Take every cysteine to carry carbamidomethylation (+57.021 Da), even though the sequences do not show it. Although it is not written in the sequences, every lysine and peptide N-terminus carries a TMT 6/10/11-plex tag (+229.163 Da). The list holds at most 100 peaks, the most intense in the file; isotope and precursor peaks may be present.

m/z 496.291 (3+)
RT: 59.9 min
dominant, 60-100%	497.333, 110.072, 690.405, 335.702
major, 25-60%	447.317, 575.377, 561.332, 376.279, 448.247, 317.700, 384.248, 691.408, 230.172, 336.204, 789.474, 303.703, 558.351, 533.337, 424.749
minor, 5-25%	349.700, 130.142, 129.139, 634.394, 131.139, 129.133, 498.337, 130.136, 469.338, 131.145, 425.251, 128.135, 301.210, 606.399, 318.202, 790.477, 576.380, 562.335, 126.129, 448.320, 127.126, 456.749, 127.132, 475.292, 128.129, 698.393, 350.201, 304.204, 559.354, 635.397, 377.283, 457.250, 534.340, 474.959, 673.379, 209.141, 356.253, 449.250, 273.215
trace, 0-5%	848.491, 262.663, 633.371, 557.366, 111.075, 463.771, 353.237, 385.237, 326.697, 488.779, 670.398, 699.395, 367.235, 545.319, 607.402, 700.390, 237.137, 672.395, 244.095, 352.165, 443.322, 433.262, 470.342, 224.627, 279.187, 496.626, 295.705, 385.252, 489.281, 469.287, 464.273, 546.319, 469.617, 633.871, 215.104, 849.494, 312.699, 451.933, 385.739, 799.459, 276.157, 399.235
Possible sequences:
1) AM[+15.9949]LHVDQAK (prob. 99%)
Modifications: oxidation on M2
Molecular formula: C59[13C]8H113N15[15N]2O18S
Share of listed intensity explained: 76%
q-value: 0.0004
Precursor neutral mass: 1485.851 Da
Residues the ladder does not order: none
Fragment annotation: 497.333 b3-CH4SO | 110.072 immonium H | 690.405 y4 | 447.317 y2 | 575.377 y3 | 561.332 b3 | 376.279 y1 | 448.247 b2 | 384.248 b2-CH4SO | 691.408 y4 isotope | 230.172 tag ion | 789.474 y5 | 558.351 y3-NH3 | 533.337 a3 | 349.700 b4++ | 130.142 reporter | 129.139 reporter | 634.394 b4-CH4SO | 131.139 reporter | 129.133 reporter | 498.337 b3-CH4SO isotope | 130.136 reporter | 131.145 reporter | 128.135 reporter | 301.210 b1 | 790.477 y5 isotope | 576.380 y3 isotope | 562.335 b3 isotope | 126.129 reporter | 448.320 y2 isotope | 127.126 reporter | 456.749 b6++ | 127.132 reporter | 475.292 precursor-CH4SO+++ isotope | 128.129 reporter | 698.393 b4 | 350.201 b4++ isotope | 559.354 y3-NH3 isotope | 635.397 b4-CH4SO isotope | 377.283 y1 isotope | 457.250 b6++ isotope | 534.340 a3 isotope | 474.959 precursor-CH4SO+++ | 673.379 y4-NH3 | 209.141 internal-HV-CO | 449.250 b2 isotope | 273.215 a1 | 848.491 b6-CH4SO | 557.366 y3-H2O | 111.075 immonium H isotope | 463.771 y6++ | 670.398 a4 | 699.395 b4 isotope | 237.137 internal-HV | 672.395 y4-H2O | 244.095 internal-DQ | 352.165 internal-HVD | 385.252 b2-CH4SO isotope | 464.273 y6++ isotope | 215.104 internal-VD | 849.494 b6-CH4SO isotope | 399.235 b5++

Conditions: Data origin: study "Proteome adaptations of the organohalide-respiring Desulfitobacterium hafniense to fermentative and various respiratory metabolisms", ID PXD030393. Species: Desulfitobacterium hafniense DCB-2. Conditions of this sample: strain: DCB-2; material: cells; extract: OFF-Gel peptide fraction; fraction: 09. Proteins were proteolysed with trypsin. The spectra come from Orbitrap Fusion Lumos, and fragmentation was by HCD.